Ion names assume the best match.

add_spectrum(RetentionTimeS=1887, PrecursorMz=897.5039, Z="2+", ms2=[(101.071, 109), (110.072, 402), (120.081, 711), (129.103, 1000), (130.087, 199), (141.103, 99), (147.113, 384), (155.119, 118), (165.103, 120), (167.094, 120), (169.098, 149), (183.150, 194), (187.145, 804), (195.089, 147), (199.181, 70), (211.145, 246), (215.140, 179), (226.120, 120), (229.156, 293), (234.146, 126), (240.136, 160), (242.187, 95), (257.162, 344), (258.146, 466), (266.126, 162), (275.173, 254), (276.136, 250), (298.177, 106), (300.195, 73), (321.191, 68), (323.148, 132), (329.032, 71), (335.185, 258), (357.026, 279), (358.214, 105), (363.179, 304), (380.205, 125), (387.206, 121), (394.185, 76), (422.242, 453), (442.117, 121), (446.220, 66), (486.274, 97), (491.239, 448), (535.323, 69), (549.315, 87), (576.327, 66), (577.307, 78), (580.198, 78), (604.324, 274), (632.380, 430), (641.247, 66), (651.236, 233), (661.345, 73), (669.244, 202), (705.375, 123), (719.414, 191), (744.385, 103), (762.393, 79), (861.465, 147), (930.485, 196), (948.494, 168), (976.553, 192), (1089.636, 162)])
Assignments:
147.113 → y1
275.173 → y2
422.242 → y3
535.323 → y4
632.380 → y5
719.414 → y6
976.553 → y9
1089.636 → y10
215.140 → b2
577.307 → b6
705.375 → b7
129.103 → y1-H2O
130.087 → y1-NH3
257.162 → y2-H2O
258.146 → y2-NH3
187.145 → a2
549.315 → a6
226.120 → internal-PAG
266.126 → internal-AGH
298.177 → internal-SPL
323.148 → internal-GHQ
358.214 → internal-PLF
363.179 → internal-PAGH
394.185 → internal-AGHQ
486.274 → internal-PLFQ
491.239 → internal-PAGHQ
604.324 → internal-PAGHQI
101.071 → immonium Q
110.072 → immonium H
120.081 → immonium F
Leading candidate: TLPAGHQIGTVSPLFQK, 99%
PTMs: none | Elemental formula: C82H132N22O23 | Calculated monoisotopic mass: 1792.9836 Da | Precursor error: +5.4 ppm | Backbone bonds with an ion: 10 of 16 | Protein match: Methionine--tRNA ligase, cytoplasmic (MARS1, P56192) | Position in protein: 788-804 | Taxon: Homo sapiens

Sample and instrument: The specimen is from Homo sapiens. The fragmentation method was HCD.